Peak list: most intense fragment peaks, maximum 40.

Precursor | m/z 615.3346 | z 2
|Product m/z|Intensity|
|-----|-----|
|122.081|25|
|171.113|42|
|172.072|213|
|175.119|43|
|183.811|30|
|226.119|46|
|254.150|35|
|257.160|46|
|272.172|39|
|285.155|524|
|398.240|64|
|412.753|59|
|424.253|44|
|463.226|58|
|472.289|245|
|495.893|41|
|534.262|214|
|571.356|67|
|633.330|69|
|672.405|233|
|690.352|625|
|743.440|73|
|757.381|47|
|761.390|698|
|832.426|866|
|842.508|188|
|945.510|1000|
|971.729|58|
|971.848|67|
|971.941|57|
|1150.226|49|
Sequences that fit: {"NGILAAGVASNSR": "99%"}
Calculated monoisotopic mass: 1228.6524 Da; Precursor mass error: +1.8 ppm; Intensity explained: 76%; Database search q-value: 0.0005; Protein's organism: Spironucleus salmonicida; Precursor neutral mass: 1228.655 Da; Stretches of unproven order: N1-G2, S10-S12
Fragment assignments: 171.113 (int. GI); 172.072 (b(2)+); 175.119 (y(1)+); 257.160 (a(3)+); 285.155 (b(3)+); 398.240 (b(4)+); 463.226 (y(4)+); 534.262 (y(5)+); 633.330 (y(6)+); 690.352 (y(7)+); 761.390 (y(8)+); 832.426 (y(9)+); 945.510 (y(10)+)

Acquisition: This sample is of Spironucleus salmonicida origin. Experimental condition: extract: native anti-HA co-immunoprecipitation eluate. Proteolysis: trypsin. Acquired on Orbitrap Fusion Lumos.